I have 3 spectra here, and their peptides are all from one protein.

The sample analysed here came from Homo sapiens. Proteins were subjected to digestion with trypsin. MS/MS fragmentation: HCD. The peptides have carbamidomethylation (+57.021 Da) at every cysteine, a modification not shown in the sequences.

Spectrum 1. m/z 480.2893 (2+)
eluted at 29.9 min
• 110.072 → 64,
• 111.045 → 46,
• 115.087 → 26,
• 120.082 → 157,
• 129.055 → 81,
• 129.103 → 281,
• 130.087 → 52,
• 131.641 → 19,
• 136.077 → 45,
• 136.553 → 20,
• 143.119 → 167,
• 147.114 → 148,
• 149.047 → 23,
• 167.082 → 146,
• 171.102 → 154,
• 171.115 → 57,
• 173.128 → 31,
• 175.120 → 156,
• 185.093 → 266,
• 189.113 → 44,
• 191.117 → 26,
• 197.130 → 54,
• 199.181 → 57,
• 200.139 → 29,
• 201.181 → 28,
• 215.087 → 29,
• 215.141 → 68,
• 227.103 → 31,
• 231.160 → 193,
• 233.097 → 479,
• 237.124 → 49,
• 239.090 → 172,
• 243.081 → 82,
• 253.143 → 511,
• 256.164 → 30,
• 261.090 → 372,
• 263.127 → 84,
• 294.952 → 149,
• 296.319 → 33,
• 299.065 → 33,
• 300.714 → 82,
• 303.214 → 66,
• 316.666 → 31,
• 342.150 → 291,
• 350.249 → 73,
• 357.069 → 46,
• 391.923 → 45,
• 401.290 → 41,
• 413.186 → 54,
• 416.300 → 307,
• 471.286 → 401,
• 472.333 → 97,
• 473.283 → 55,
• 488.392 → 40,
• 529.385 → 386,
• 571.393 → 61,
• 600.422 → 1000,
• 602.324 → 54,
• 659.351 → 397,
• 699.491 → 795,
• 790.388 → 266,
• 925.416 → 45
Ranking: {"EMVALLRK": "99%"}
Ion assignments: 600.422 [y5], 699.491 [y6], 233.097 [a2], 471.286 [p-H2O++], 529.385 [y4], 261.090 [b2], 416.300 [y3], 342.150 [b3-H2O], 129.103 [y1-H2O], 143.119 [internal VA-CO], 147.114 [y1], 243.081 [b2-H2O], 300.714 [y5++], 350.249 [y6++], 303.214 [y2], 171.115 [internal VA], 413.186 [b4-H2O], 130.087 [y1-NH3]

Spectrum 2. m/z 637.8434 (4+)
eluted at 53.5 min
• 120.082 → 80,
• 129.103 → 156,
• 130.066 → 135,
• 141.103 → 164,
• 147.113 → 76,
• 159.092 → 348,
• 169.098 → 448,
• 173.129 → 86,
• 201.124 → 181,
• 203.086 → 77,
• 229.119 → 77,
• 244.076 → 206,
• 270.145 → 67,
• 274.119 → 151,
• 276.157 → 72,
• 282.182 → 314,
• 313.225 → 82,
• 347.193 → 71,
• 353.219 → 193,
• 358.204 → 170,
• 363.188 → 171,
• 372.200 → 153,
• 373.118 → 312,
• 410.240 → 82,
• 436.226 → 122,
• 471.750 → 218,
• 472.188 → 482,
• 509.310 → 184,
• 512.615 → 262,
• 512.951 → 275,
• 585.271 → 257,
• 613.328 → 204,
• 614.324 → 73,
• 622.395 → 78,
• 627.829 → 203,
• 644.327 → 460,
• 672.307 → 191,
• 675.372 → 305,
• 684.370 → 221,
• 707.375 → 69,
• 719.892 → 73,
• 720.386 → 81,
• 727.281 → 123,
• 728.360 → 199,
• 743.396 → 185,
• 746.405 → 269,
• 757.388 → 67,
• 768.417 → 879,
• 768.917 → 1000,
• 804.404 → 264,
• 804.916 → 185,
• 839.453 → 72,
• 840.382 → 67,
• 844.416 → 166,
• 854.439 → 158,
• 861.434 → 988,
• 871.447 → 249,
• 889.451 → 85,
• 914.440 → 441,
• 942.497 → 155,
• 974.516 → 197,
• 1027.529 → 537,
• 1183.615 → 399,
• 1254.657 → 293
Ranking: {"LSSLQDVQAAPALAGVLWDHLSEK": "99%"}
Ion assignments: 768.917 [y14++ iso1], 768.417 [y14++], 1027.529 [y8], 644.327 [b6], 169.098 [internal AP], 914.440 [y7], 1183.615 [y10], 159.092 [immonium W], 282.182 [internal PAL], 675.372 [y12-H2O++], 1254.657 [y11], 512.951 [y14+++ iso1], 512.615 [y14+++], 871.447 [b8], 684.370 [y12++], 613.328 [y5], 627.829 [y11++], 728.360 [y6], 353.219 [internal APAL], 743.396 [b7], 509.310 [internal PALAGV], 201.124 [b2], 363.188 [y3], 141.103 [internal AP-CO], 129.103 [y1-H2O], 942.497 [b9], 130.066 [y2-NH3++], 173.129 [a2], 410.240 [internal PALAG], 147.113 [y1], 719.892 [y13++], 276.157 [y2], 839.453 [y16++], 270.145 [b3-H2O]

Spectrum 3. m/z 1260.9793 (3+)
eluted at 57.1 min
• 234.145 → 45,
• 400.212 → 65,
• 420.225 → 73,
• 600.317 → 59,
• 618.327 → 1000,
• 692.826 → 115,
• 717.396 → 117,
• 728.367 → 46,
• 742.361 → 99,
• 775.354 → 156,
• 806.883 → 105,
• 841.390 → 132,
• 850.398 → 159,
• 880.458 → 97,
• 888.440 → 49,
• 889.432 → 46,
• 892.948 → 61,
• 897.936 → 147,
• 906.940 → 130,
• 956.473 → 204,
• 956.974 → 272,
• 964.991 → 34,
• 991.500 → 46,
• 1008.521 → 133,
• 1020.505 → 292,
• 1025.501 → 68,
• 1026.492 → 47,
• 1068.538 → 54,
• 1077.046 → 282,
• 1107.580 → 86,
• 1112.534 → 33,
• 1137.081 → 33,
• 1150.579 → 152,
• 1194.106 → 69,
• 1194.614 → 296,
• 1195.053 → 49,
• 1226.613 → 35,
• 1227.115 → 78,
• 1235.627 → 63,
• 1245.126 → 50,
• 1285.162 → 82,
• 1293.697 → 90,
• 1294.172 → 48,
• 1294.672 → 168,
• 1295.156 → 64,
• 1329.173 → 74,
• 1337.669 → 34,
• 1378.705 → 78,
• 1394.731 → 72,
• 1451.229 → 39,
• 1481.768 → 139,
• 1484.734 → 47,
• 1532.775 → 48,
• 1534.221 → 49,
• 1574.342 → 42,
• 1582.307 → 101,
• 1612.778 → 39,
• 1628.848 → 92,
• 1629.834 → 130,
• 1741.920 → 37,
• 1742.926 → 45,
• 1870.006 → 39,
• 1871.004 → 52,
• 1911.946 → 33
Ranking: {"GWRPYDIHSSNAVESLVQLFSTVSVQYVPTWSK": "99%"}
Ion assignments: 618.327 [y5], 1194.614 [y10], 1020.505 [b18++], 1077.046 [b19++], 956.974 [b17++ iso1], 956.473 [b17++], 850.398 [b15++], 775.354 [b6], 1150.579 [b20++], 897.936 [b16-H2O++], 1481.768 [y13], 1008.521 [y8], 841.390 [b15-H2O++], 906.940 [b16++], 717.396 [y6], 692.826 [b12++], 806.883 [b14++], 1582.307 [b28++], 742.361 [b13++], 880.458 [y7], 1628.848 [y14], 1293.697 [y11], 1107.580 [y9], 1285.162 [b23-H2O++], 1378.705 [y25++], 1329.173 [b24-NH3++], 420.225 [y3], 1394.731 [y12], 1194.106 [b21++], 1025.501 [b8], 400.212 [b3], 1235.627 [b22-H2O++], 600.317 [y5-H2O], 1068.538 [b19-NH3++], 888.440 [b7], 1532.775 [b27++], 991.500 [y8-NH3], 1742.926 [y15 iso1], 234.145 [y2], 1451.229 [b26++], 1741.920 [y15], 1337.669 [b24++], 1112.534 [b9], 1911.946 [b17]

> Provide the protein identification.
Serine/threonine-protein kinase 32C (STK32C, Q86UX6).

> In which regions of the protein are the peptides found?
GWRPYDIHSSNAVESLVQLFSTVSVQYVPTWSK (291-323), EMVALLRK (324-331), LSSLQDVQAAPALAGVLWDHLSEK (341-364).

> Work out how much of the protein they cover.
That is 65 of 486 residues, so 13%.